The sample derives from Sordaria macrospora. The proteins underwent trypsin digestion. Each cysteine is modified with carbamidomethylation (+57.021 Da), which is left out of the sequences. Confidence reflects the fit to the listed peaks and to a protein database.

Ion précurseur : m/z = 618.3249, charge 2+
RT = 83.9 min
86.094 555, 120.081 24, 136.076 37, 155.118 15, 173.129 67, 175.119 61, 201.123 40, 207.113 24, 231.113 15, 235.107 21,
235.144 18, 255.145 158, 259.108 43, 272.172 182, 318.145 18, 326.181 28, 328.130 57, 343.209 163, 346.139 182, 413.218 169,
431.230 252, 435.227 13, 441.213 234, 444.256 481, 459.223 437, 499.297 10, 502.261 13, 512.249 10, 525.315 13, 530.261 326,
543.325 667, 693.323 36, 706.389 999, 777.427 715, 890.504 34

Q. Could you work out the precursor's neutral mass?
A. 1234.635 Da, calculated as (m/z − 1.00728) × 2.

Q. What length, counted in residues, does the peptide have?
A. 11 residues.

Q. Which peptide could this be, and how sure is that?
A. (-17.03)-QFSLAYVTAPR (99%)

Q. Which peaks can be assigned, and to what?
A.
- imm(F), 120.081
- imm(Y), 136.076
- int. SL-CO, 173.129
- y1, 175.119
- int. SL, 201.123
- int. FS-CO, 207.113
- a2, 231.113
- int. FS, 235.107
- y2-NH3, 255.145
- b2, 259.108
- y2, 272.172
- a3, 318.145
- y3-NH3, 326.181
- b3-H2O, 328.130
- y3, 343.209
- b3, 346.139
- a4, 431.230
- int. SLAY, 435.227
- b4-H2O, 441.213
- y4, 444.256
- b4, 459.223
- b5-H2O, 512.249
- y5-H2O, 525.315
- b5, 530.261
- y5, 543.325
- b6, 693.323
- y6, 706.389
- y7, 777.427
- y8, 890.504

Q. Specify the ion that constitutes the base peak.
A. You are looking at y6 at m/z 706.389, which corresponds to the last 6 residues (YVTAPR), charge 1+.

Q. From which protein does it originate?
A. Probable endonuclease LCL3 (SMACR_05033, A0A8S9A2R0), residues 30 to 40.

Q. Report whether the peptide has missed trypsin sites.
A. There are none.

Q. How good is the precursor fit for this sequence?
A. Error in ppm: +0.5 (calculated m/z 618.3246).